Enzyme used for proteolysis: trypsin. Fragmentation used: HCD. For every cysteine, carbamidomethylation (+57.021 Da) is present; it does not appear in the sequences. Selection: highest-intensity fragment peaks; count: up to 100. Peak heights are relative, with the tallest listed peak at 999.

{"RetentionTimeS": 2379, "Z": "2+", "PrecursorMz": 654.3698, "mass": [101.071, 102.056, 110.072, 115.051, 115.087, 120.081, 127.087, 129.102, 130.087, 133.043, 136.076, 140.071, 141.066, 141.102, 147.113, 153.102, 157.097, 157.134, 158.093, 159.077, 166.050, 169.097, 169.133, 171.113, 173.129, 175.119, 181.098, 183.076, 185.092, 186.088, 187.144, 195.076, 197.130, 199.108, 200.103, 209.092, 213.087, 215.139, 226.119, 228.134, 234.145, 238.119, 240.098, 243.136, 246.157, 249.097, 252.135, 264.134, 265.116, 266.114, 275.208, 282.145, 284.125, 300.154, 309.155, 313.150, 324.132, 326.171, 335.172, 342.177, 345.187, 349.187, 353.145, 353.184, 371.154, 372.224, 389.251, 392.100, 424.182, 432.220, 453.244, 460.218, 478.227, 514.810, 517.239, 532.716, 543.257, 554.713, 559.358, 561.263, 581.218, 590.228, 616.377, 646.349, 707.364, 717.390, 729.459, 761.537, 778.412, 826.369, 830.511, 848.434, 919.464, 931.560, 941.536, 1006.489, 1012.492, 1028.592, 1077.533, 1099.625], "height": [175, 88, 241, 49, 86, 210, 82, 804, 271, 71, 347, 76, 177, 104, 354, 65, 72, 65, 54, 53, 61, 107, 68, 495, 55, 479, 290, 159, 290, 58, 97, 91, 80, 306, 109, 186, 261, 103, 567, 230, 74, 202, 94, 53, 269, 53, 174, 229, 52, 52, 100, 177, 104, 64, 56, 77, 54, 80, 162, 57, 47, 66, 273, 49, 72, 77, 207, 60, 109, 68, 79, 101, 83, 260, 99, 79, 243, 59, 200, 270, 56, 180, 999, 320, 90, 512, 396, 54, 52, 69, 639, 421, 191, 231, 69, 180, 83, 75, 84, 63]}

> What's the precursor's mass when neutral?
Result 1306.725 Da; calc: (m/z − 1.00728) × 2.

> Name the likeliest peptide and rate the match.
[-17.0265]-QPAPTTIGGLNKK
Chance of being right: 99%

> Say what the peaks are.
imm(Q) 101.071, y1-H2O 129.102, y1-NH3 130.087, y1 147.113, a2 181.098, b2 209.092, internal IGG 228.134, a3 252.135, y2 275.208, internal PTT-H2O 282.145, internal PTT 300.154, internal GGLN 342.177, y3-NH3 372.224, y3 389.251, b5-H2O 460.218, b5 478.227, y10 2+ 514.810, y5 559.358, b6-H2O 561.263, y6 616.377, y7 729.459, y8 830.511, y9 931.560

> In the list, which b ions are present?
b2 and b5.

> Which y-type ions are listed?
y1, y2, y3, y5, y6, y7, y8, y9 and y10.

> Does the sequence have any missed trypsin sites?
1: after K12.